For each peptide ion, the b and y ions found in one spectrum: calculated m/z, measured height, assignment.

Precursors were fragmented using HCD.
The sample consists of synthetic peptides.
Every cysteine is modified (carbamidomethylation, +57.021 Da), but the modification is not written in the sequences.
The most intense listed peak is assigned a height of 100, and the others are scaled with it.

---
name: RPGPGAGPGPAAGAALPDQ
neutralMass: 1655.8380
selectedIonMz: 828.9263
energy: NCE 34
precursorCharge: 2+
x: [147.076, 254.161, 262.103, 311.183, 359.156, 374.198, 422.725, 458.243, 472.240, 493.762, 522.273, 536.294, 557.791, 593.310, 593.315, 649.852, 747.390, 915.480, 986.517, 1043.538, 1114.575, 1185.612, 1298.696, 1510.776]
ab: [29.9, 6.3, 34.2, 1.1, 100.0, 2.3, 6.9, 19.9, 11.3, 20.3, 50.6, 3.8, 30.7, 20.6, 20.6, 3.5, 7.9, 6.0, 5.9, 4.2, 8.0, 21.3, 57.5, 1.4]
ann: ["y1", "b2", "y2", "b3", "y3", "b9²⁺", "b10²⁺", "b11²⁺", "y4", "b12²⁺", "b13²⁺", "b6", "b14²⁺", "b15²⁺", "b7", "b16²⁺", "b9", "b11", "b12", "b13", "b14", "b15", "b16", "b18"]

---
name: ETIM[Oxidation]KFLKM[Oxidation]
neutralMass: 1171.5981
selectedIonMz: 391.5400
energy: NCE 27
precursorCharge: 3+
x: [166.053, 204.120, 277.654, 294.148, 341.701, 407.232, 415.219, 471.761, 504.283, 522.285, 554.301, 682.396, 829.431]
ab: [64.8, 1.8, 2.5, 36.7, 29.9, 44.2, 100.0, 52.6, 4.7, 12.4, 31.3, 21.3, 5.6]
ann: ["y1", "y3²⁺", "y4²⁺", "y2", "y5²⁺", "y3", "y6²⁺", "y7²⁺", "b8²⁺", "y8²⁺", "y4", "y5", "y6"]

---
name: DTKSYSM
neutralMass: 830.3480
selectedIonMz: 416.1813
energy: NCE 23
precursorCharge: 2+
x: [150.058, 217.082, 237.090, 400.154, 432.209, 595.272, 615.281, 682.304, 716.328]
ab: [100.0, 13.9, 41.1, 2.4, 9.2, 18.1, 48.7, 22.0, 3.4]
ann: ["y1", "b2", "y2", "y3", "b4", "b5", "y5", "b6", "y6"]

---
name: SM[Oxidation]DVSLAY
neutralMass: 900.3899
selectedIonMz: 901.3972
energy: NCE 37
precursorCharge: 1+
x: [182.081, 235.075, 253.118, 350.102, 449.170, 453.234, 536.202]
ab: [4.1, 54.2, 11.4, 100.0, 6.2, 0.7, 2.9]
ann: ["y1", "b2", "y2", "b3", "b4", "y4", "b5"]

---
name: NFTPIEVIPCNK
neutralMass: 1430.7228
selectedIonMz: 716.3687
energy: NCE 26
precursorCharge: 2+
x: [147.113, 261.156, 262.119, 363.166, 421.186, 518.239, 535.289, 573.303, 585.813, 631.323, 702.346, 730.392, 801.414, 859.434, 914.498, 972.518, 1069.571, 1170.619]
ab: [1.1, 2.4, 58.8, 32.4, 1.4, 72.1, 43.7, 1.2, 26.7, 13.5, 2.1, 10.0, 3.8, 14.9, 5.1, 5.5, 100.0, 19.7]
ann: ["y1", "y2", "b2", "b3", "y3", "y4", "y9²⁺", "b5", "y10²⁺", "y5", "b6", "y6", "b7", "y7", "b8", "y8", "y9", "y10"]

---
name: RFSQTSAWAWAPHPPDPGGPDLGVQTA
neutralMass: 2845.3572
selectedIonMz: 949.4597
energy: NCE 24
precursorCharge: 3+
x: [191.103, 319.161, 389.696, 418.230, 475.251, 482.735, 518.254, 519.267, 588.335, 611.294, 620.315, 646.812, 695.339, 707.347, 763.868, 777.881, 778.384, 800.415, 812.394, 813.400, 857.436, 906.439, 918.434, 941.958, 964.464, 966.961, 995.471, 1011.511, 1023.982, 1035.501, 1072.508, 1130.022, 1164.556, 1186.564, 1215.075, 1221.580, 1223.590, 1264.609, 1292.617, 1320.643, 1328.638, 1526.729, 1554.755, 1625.792, 1811.871, 1835.861]
ab: [24.7, 29.9, 1.1, 2.4, 4.2, 5.3, 10.7, 2.5, 2.9, 12.5, 1.2, 12.9, 1.0, 1.3, 9.9, 4.9, 12.1, 5.3, 1.3, 3.9, 3.1, 4.1, 58.0, 2.5, 7.9, 1.2, 13.1, 10.7, 23.2, 25.0, 1.4, 48.9, 1.8, 49.0, 60.8, 10.8, 3.0, 100.0, 13.5, 3.0, 31.7, 8.9, 5.6, 3.2, 1.0, 7.6]
ann: ["y2", "y3", "b7²⁺", "y4", "y5", "b8²⁺", "b9²⁺", "b4", "y6", "b10²⁺", "b5", "b11²⁺", "b12²⁺", "b6", "b13²⁺", "y16²⁺", "b7", "y8", "b14²⁺", "y17²⁺", "y9", "y18²⁺", "b16²⁺", "y19²⁺", "b8", "b17²⁺", "b18²⁺", "y11", "b19²⁺", "b9", "b20²⁺", "b21²⁺", "y23²⁺", "b22²⁺", "b23²⁺", "b10", "y13", "b24²⁺", "b11", "y14", "b25²⁺", "b13", "y16", "y17", "y18", "b16"]

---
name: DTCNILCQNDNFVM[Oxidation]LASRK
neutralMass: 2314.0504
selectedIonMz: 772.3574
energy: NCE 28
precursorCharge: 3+
x: [217.082, 361.205, 377.113, 390.246, 410.739, 461.283, 491.155, 541.295, 574.367, 598.808, 604.240, 655.830, 717.324, 719.859, 721.403, 799.874, 820.471, 856.416, 912.958, 967.539, 969.980, 1049.995, 1081.582, 1196.609, 1310.652, 1438.711]
ab: [9.3, 0.8, 6.8, 5.1, 1.4, 7.4, 14.4, 1.1, 7.7, 1.3, 21.4, 5.6, 0.9, 13.6, 8.3, 57.6, 4.7, 100.0, 18.8, 1.3, 24.4, 12.0, 4.9, 1.4, 2.0, 2.5]
ann: ["b2", "y6²⁺", "b3", "y3", "y7²⁺", "y4", "b4", "y9²⁺", "y5", "y10²⁺", "b5", "y11²⁺", "b6", "y12²⁺", "y6", "y13²⁺", "y7", "y14²⁺", "y15²⁺", "y8", "y16²⁺", "y17²⁺", "y9", "y10", "y11", "y12"]

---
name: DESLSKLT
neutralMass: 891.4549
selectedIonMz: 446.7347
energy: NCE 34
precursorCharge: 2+
x: [120.066, 233.150, 245.077, 281.184, 324.700, 330.664, 332.109, 361.245, 387.206, 445.193, 448.277, 532.225, 561.361, 648.393, 660.320, 773.404, 777.435]
ab: [34.2, 9.9, 100.0, 2.1, 1.1, 0.5, 23.6, 23.7, 0.8, 3.2, 50.2, 4.4, 14.0, 40.5, 1.5, 5.6, 0.4]
ann: ["y1", "y2", "b2", "y5²⁺", "y6²⁺", "b6²⁺", "b3", "y3", "b7²⁺", "b4", "y4", "b5", "y5", "y6", "b6", "b7", "y7"]

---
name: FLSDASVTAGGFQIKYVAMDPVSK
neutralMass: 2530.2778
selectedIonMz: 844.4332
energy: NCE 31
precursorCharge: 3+
x: [147.113, 234.145, 261.160, 348.192, 430.266, 463.219, 545.293, 676.333, 747.371, 791.919, 820.429, 846.439, 855.948, 906.472, 956.006, 999.522, 1009.502, 1035.040, 1092.554, 1136.070, 1137.597, 1250.681, 1281.611, 1582.830, 1639.851]
ab: [14.5, 48.8, 50.4, 9.4, 100.0, 4.6, 9.9, 9.8, 23.1, 6.9, 10.0, 13.7, 14.7, 39.4, 11.8, 16.1, 23.9, 9.7, 7.2, 16.4, 24.9, 9.0, 4.9, 6.4, 6.4]
ann: ["y1", "y2", "b2", "b3", "y4", "b4", "y5", "y6", "y7", "y14²⁺", "y15²⁺", "y8", "y16²⁺", "y17²⁺", "y18²⁺", "y19²⁺", "y9", "y20²⁺", "y21²⁺", "y22²⁺", "y10", "y11", "b13", "y14", "y15"]